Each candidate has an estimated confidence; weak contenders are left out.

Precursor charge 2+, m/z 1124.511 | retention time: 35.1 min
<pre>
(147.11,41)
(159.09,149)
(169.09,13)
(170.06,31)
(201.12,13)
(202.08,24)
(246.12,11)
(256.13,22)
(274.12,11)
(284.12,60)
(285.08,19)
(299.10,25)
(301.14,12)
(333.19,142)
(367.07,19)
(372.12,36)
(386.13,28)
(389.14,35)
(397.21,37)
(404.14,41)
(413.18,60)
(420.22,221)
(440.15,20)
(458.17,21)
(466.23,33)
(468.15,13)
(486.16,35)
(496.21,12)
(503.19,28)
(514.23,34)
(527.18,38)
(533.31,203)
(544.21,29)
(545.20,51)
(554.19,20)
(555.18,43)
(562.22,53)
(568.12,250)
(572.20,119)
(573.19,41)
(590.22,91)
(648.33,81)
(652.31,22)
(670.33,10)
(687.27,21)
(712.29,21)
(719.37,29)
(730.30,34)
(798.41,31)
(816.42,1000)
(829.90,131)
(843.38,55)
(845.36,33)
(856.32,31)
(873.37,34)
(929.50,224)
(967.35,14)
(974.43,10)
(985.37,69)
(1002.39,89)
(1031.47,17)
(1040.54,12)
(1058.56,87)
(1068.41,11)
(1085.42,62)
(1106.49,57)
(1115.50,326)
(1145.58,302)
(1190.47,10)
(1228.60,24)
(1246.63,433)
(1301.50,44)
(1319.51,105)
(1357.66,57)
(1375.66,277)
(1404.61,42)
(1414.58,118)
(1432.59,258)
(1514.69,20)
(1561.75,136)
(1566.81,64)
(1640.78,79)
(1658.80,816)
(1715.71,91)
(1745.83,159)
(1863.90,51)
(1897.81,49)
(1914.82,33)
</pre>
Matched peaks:
- y1, 147.11
- y2, 333.19
- y3, 420.22
- y4, 533.31
- y5, 648.33
- y6, 719.37
- y7, 816.42
- y8, 929.50
- y9, 1058.56
- y10, 1145.58
- y11, 1246.63
- y12, 1375.66
- y13, 1561.75
- y14, 1658.80
- y14²⁺, 829.90
- y15, 1745.83
- y18²⁺, 1031.47
- b3, 389.14
- b4, 503.19
- b5, 590.22
- b6, 687.27
- b8, 1002.39
- b10, 1190.47
- b11, 1319.51
- b12, 1432.59
- b15, 1715.71
- y7-H2O, 798.41
- y9-H2O, 1040.54
- y11-H2O, 1228.60
- y12-H2O, 1357.66
- y14-H2O, 1640.78
- b2-NH3, 285.08
- b3-NH3, 372.12
- b4-NH3, 486.16
- b5-H2O, 572.20
- b5-NH3, 573.19
- b7-NH3, 856.32
- b8-NH3, 985.37
- b9-H2O, 1085.42
- b11-H2O, 1301.50
- b12-H2O, 1414.58
- b17-H2O, 1897.81
- a2, 274.12
- a5, 562.22
- parent-H2O²⁺, 1115.50
- int. SN, 202.08
- int. LPAD, 397.21
- int. N(deam)SNS, 404.14
- int. PWE, 413.18
- int. PWET, 514.23
- int. PWETSE, 730.30
- immonium W, 159.09
Peptide candidates:
  WN(deam)SNSPWETSELPADLSWK (confidence 98%)
Modified residues: deamidation on N2
Formula: C102H142N24O34
Calculated mass: 2247.0120 Da
Intensity explained: 84%
Bond coverage: 17 of 18
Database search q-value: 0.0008
Order taken from the database: N2-S3

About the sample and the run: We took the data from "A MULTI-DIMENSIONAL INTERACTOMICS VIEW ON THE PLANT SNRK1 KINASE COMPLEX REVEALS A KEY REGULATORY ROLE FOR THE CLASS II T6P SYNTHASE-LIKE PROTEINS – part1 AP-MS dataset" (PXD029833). The specimen is from Arabidopsis thaliana. Protease: trypsin.